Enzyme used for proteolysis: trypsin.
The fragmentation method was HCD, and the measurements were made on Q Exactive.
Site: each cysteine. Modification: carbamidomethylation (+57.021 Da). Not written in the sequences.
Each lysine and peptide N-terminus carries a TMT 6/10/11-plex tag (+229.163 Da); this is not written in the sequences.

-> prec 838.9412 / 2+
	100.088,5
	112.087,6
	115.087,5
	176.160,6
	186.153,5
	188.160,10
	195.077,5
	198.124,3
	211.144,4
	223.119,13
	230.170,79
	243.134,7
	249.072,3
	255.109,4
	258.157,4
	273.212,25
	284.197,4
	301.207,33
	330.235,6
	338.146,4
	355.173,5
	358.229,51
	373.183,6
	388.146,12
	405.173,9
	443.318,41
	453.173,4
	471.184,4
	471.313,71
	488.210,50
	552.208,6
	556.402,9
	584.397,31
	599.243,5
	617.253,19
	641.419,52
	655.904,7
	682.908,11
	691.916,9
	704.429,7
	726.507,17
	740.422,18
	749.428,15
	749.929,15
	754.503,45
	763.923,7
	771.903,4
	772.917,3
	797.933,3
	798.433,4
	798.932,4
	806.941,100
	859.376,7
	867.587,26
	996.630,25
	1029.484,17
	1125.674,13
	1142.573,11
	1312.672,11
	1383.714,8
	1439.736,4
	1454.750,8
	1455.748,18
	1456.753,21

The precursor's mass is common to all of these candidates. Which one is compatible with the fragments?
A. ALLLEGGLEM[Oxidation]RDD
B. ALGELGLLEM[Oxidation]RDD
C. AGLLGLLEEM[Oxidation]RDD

C: AGLLGLLEEM[Oxidation]RDD.

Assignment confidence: near certain, 99%
Matched peaks:
806.941	p-CH4SO²⁺
230.170	whole tag
471.313	b3
641.419	b5
358.229	b2
488.210	y4-CH4SO
754.503	b6
443.318	a3
301.207	b1
584.397	b4
867.587	b7
273.212	a1
996.630	b8
617.253	y5-CH4SO
1029.484	y9-CH4SO
726.507	a6
1125.674	b9
388.146	y3-NH3
1142.573	y10-CH4SO
1312.672	y12-CH4SO
556.402	a4
405.173	y3
243.134	internal-LE
859.376	y7-CH4SO
552.208	y4
112.087	immonium R-NH3
330.235	a2
284.197	internal-GLL
249.072	y2